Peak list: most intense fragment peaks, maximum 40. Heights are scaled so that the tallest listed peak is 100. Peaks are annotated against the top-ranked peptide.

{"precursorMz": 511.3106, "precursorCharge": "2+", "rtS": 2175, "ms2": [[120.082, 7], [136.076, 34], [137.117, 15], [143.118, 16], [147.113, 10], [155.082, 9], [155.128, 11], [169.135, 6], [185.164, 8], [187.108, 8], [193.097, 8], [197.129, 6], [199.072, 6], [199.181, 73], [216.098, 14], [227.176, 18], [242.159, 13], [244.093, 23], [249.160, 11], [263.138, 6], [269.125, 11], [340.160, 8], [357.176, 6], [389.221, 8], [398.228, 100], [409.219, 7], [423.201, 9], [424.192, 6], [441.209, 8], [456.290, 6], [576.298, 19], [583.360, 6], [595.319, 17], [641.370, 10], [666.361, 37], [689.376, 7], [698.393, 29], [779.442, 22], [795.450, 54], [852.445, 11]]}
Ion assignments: 137.12 (y1-18); 155.08 (internal-PG); 155.13 (y1); 199.18 (a2); 227.18 (b2); 242.16 (y2); 269.13 (internal-PGN); 340.16 (internal-PGNA); 389.22 (y8-18^2); 398.23 (y8^2); 441.21 (internal-PGNAT); 456.29 (y4); 641.37 (y6); 698.39 (y7); 795.45 (y8)
Top hit: LLPGNATISK(+8)
Probability: 0.99
Modified residues: a heavy SILAC label on K10
Molecular formula: C39[13C]6H80N10[15N]2O14
Monoisotopic mass: 1020.6059 Da
Precursor mass error: +0.7 ppm
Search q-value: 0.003
Source protein: Protein mono-ADP-ribosyltransferase PARP14 (PARP14, Q460N5)
Precursor neutral mass: 1020.607 Da

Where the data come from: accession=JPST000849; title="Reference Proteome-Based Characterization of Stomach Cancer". Biological source: Homo sapiens. Digestion: trypsin. Run on Q Exactive, fragmented with HCD.